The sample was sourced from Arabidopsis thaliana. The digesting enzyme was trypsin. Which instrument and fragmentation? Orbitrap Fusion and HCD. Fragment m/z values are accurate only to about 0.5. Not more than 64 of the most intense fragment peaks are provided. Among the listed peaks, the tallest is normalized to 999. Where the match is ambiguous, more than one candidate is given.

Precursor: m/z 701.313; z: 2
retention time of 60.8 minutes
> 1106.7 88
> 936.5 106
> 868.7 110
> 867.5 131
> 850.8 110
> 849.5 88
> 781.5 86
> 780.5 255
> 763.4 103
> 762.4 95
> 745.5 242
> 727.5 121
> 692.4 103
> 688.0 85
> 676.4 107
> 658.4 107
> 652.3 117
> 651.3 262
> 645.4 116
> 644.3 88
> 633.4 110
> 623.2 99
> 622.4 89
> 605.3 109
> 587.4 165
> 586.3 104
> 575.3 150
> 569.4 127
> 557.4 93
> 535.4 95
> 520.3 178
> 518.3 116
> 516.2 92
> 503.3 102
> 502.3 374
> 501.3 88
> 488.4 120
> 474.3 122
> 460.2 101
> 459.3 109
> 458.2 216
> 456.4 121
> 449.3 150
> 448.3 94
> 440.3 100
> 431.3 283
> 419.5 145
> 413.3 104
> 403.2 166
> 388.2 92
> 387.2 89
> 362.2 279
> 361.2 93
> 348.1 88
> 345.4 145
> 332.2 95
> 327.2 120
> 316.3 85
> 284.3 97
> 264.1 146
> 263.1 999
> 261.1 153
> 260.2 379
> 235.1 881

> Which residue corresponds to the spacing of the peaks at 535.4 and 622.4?
The difference is 87.0, which corresponds to serine (S), residue mass 87.0.

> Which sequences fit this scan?
#1 DFVSAMESSSTIQ, 99%

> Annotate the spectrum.
260.2,y(2)
361.2,y(3)
448.3,y(4)
535.4,y(5)
622.4,y(6)
263.1,b(2)
362.2,b(3)
449.3,b(4)
520.3,b(5)
651.3,b(6)
780.5,b(7)
867.5,b(8)
518.3,y(5)-NH3
605.3,y(6)-NH3
502.3,b(5)-H2O
633.4,b(6)-H2O
762.4,b(7)-H2O
849.5,b(8)-H2O
235.1,a(2)
431.3,b(4)-H2O or y(4)-NH3
936.5,b(9)-H2O or y(9)-NH3
692.4,parent-H2O++
503.3,b(5)-H2O 13C
652.3,b(6) 13C
781.5,b(7) 13C

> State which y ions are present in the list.
y2, y3, y4, y5 and y6.